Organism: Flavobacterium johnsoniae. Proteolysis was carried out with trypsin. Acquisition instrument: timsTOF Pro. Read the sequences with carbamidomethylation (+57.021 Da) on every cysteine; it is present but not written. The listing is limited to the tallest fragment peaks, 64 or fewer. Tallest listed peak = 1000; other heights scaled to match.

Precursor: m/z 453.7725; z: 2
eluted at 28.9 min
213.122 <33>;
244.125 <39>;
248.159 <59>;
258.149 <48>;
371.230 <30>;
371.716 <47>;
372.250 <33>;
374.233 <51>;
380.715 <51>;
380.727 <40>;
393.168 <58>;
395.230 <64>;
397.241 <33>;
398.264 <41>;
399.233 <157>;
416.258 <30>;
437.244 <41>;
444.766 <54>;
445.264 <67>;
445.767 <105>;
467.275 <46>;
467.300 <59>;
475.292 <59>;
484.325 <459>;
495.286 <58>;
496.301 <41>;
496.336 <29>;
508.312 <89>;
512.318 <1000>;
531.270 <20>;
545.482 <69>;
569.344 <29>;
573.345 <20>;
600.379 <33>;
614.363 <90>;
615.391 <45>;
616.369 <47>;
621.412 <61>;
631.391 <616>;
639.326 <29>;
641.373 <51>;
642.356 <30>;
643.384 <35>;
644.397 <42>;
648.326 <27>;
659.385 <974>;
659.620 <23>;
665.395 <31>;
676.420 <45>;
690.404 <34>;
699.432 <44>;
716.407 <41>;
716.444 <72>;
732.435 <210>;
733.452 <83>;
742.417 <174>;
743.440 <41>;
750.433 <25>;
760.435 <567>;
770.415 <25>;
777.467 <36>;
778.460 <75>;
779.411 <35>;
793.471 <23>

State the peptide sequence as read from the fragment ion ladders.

Precursor m/z 453.7725 at 2+ works out to 905.530 Da neutral mass.

y ions: C-terminus first, starting mass water plus a proton (19.018):
y2 248.159: +229.141 = a gap (could be K + T, in either order)
y3 395.230: +147.071 = F
y4 508.312: +113.082 = L/I
y6 750.433: +242.121 = a gap (could be E + L/I, or K + N, or N + Q, in either order)
Difference between MH+ and the last y ion: 156.10 = R

Reading the b ions from the N-terminus, with a proton (1.007) as the start:
b? 399.233: +398.226 = a gap, left open
b? 512.318: +113.085 = L/I
b? 659.385: +147.067 = F
b? 760.435: +101.050 = T
MH+ less water exceeds the last b ion by 128.09, corresponding to K

Together the steps give R[242.121]LFTK, with each open stretch written as its mass. Any L could be I.

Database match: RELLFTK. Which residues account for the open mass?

EL weighs 242.127, for the gap of 242.121.
Calculated mass 905.533 Da; observed 905.530 Da.

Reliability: probable, 95%
Peak annotations: 512.32 b4; 659.39 b5; 631.39 a5; 760.44 b6; 484.33 a4; 732.44 y6-18; 742.42 b6-18; 399.23 b3; 508.31 y4; 445.26 parent-17(2+); 395.23 y3; 248.16 y2; 475.29 int LLFT; 495.29 b4-17; 444.77 parent-18(2+); 641.37 b5-18; 371.72 b6-18(2+); 380.73 b6(2+); 642.36 b5-17; 750.43 y6